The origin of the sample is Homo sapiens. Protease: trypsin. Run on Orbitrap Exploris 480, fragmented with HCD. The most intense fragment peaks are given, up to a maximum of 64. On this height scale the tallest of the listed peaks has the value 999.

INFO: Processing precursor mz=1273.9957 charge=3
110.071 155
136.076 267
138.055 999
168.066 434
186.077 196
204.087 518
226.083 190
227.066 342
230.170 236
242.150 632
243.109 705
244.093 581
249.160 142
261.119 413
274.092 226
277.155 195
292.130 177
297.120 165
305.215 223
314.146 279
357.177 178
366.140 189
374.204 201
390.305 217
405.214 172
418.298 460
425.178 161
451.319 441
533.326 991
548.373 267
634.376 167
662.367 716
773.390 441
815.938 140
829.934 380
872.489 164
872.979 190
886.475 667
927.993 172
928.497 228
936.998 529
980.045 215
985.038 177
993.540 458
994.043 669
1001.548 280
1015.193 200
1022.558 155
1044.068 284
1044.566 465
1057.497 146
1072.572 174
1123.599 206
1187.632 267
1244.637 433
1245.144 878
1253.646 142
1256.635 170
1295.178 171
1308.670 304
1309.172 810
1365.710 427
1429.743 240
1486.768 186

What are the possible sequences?
(tmtpro)-IDEPLEGSEDRIITITGTQDQIQNAQYLLQN
Probability correct: 99%
Lower-ranked matches: -

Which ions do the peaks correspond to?
ion	m/z
b2	533.326
b20++ isotope	1245.144
b21++ isotope	1309.172
b3	662.367
y2-H2O	243.109
b15++ isotope	994.043
b13++	886.475
internal QI	242.150
y2-NH3	244.093
b14++	936.998
b16++ isotope	1044.566
b1	418.298
b15++	993.540
b11++	773.390
b20++	1244.637
y2	261.119
b12++	829.934
b21++	1308.670
b16++	1044.068
b6	1001.548
internal QNA	314.146
Imm-Y	136.076
b14-H2O++ isotope	928.497
intact tag	305.215
a1	390.305
y3	374.204
internal YL	277.155
y3-NH3	357.177
internal QY	292.130
b17++	1072.572
internal QYL	405.214
b14-H2O++	927.993
b9-H2O	1256.635
a3	634.376
internal YL-CO	249.160

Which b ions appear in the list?
b1, b2, b3, b6, b11, b12, b13, b14, b15, b16, b17, b20 and b21.

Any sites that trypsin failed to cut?
The sequence shows 1: after R11.